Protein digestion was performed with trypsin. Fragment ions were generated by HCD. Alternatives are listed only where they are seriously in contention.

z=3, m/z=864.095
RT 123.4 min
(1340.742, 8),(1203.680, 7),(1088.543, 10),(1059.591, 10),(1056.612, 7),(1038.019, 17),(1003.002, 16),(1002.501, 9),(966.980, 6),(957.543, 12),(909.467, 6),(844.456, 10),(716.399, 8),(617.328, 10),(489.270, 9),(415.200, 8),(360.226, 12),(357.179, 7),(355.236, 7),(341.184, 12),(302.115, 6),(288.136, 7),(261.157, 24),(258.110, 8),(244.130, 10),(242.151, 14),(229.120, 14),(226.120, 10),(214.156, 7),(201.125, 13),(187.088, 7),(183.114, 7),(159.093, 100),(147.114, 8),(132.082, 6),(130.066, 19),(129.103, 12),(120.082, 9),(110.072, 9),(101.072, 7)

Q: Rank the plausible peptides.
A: LN(deam)WTAADNAYEHFVIQVQEVNK
Estimated probability: 99%
Alternatives: none

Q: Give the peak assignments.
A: 101.072 (immonium Q), 110.072 (immonium H), 120.082 (immonium F), 129.103 (y_1-H2O), 147.114 (y_1), 159.093 (immonium W), 201.125 (a_2), 214.156 (int IQ-CO), 229.120 (b_2), 242.151 (int IQ), 244.130 (y_2-NH3), 258.110 (int QE), 261.157 (y_2), 288.136 (int WT), 302.115 (int N(deam)W), 357.179 (int VQE), 360.226 (y_3), 415.200 (b_3), 489.270 (y_4), 617.328 (y_5), 716.399 (y_6), 844.456 (y_7), 909.467 (y_15^2), 957.543 (y_8), 966.980 (y_16^2), 1002.501 (y_17^2), 1003.002 (y_17^2+i), 1038.019 (y_18^2), 1056.612 (y_9), 1088.543 (y_19^2), 1203.680 (y_10), 1340.742 (y_11)

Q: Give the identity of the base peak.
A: The ion at m/z 159.093 is immonium W, corresponding to the immonium ion of tryptophan.

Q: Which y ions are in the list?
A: y1, y2, y3, y4, y5, y6, y7, y8, y9, y10, y11, y15, y16, y17, y18 and y19.

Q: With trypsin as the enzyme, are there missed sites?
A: The peptide contains none.

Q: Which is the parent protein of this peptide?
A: Tenascin (TNC, P24821), residues 1365 to 1386.